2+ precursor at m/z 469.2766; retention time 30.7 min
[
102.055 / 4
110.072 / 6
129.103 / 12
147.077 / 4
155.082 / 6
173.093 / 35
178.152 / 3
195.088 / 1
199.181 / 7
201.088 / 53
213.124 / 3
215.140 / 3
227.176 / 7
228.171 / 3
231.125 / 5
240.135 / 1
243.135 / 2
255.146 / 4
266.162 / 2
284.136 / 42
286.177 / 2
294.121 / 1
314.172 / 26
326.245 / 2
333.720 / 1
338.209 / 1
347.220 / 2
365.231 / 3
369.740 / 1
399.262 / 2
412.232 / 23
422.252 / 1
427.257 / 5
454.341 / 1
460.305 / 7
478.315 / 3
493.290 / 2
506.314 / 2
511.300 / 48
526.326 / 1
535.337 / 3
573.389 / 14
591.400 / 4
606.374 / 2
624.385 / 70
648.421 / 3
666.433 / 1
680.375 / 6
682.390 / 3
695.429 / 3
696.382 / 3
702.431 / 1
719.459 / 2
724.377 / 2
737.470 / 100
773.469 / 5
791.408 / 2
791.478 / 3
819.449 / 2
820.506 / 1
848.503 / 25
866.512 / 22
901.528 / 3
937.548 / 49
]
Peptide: AELLVKHGA
Est. probability: 99%
Chemical formula: C42H72N12O12
Theoretical neutral mass: 936.5393 Da
Intensity explained: 84%
Protein: Poly [ADP-ribose] polymerase tankyrase-2 (TNKS2, Q9H2K2)
Protein positions: 575-583
Taxon: Homo sapiens
Annotation:
* 147.077 = y2
* 284.136 = y3
* 412.232 = y4
* 511.300 = y5
* 624.385 = y6
* 737.470 = y7
* 866.512 = y8
* 201.088 = b2
* 314.172 = b3
* 427.257 = b4
* 526.326 = b5
* 791.478 = b7
* 848.503 = b8
* 773.469 = b7-18
* 173.093 = a2
* 286.177 = a3
* 399.262 = a4
* 820.506 = a8
* 937.548 = precursor
* 195.088 = internal HG
* 199.181 = internal LL-28
* 215.140 = internal EL-28
* 227.176 = internal LL
* 228.171 = internal VK
* 243.135 = internal EL
* 266.162 = internal KH
* 326.245 = internal LLV
* 365.231 = internal VKH
* 422.252 = internal VKHG
* 454.341 = internal LLVK
* 478.315 = internal LVKH
* 102.055 = Imm-E
* 110.072 = Imm-H

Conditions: Source species: Homo sapiens. HLA class I complexes immunoprecipitated with W6/32 antibody, eluted with acetic acid, peptides separated on ProSwift RP-1S into two pooled fractions (even/odd), label-free, Orbitrap Fusion Lumos. The sample: strain: HCT116; material: colon cancer cells. Undigested sample; no protease applied. For these measurements the instrument was Orbitrap Fusion Lumos.